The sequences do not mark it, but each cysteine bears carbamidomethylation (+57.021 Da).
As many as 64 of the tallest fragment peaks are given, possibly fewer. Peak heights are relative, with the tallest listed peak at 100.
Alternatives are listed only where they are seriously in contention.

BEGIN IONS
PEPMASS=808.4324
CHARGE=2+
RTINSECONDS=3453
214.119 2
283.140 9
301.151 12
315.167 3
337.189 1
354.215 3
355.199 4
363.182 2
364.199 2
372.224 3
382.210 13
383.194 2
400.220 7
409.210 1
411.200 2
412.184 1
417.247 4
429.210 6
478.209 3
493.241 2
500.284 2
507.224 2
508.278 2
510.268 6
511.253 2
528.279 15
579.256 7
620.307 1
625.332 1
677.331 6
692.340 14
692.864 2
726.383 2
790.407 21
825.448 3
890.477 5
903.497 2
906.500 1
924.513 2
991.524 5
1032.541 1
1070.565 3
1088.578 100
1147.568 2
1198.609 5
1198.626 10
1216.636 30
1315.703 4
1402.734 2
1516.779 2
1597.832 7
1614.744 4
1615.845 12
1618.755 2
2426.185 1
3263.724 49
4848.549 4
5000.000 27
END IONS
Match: VNSVQPTVVLTDMGR (confident)
Chemical formula: C68H118N20O23S
Precursor error: +6.4 ppm
Explained intensity: 65%
Order not shown by the fragments: M13-R15
What each peak is:
| m/z | ion |
|---|---|
| 1088.578 | y10+ |
| 1216.636 | y11+ |
| 528.279 | b5+ |
| 692.340 | y6+ |
| 382.210 | b4-H2O+ |
| 1615.845 | precursor+ |
| 301.151 | b3+ |
| 1198.626 | y11-H2O+ |
| 283.140 | b3-H2O+ |
| 579.256 | y5+ |
| 400.220 | b4+ |
| 510.268 | b5-H2O+ |
| 429.210 | internal NSVQ |
| 991.524 | y9+ |
| 890.477 | y8+ |
| 1315.703 | y12+ |
| 1070.565 | y10-H2O+ |
| 372.224 | a4+ |
| 315.167 | internal SVQ |
| 478.209 | y4+ |
| 825.448 | b8+ |
| 363.182 | y3+ |
| 383.194 | b4-NH3+ |
| 511.253 | b5-NH3+ |
| 500.284 | a5+ |
| 1402.734 | y13+ |
| 924.513 | b9+ |
| 214.119 | b2+ |
| 726.383 | b7+ |
| 1516.779 | y14+ |
| 692.864 | y13-H2O++ |
| 906.500 | b9-H2O+ |
| 625.332 | b6+ |

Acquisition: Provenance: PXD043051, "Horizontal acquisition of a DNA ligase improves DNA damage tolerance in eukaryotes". Biological source: Adineta vaga. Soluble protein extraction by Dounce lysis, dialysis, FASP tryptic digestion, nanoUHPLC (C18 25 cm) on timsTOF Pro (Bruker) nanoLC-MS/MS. For digestion, trypsin was used. Source instrument: timsTOF Pro.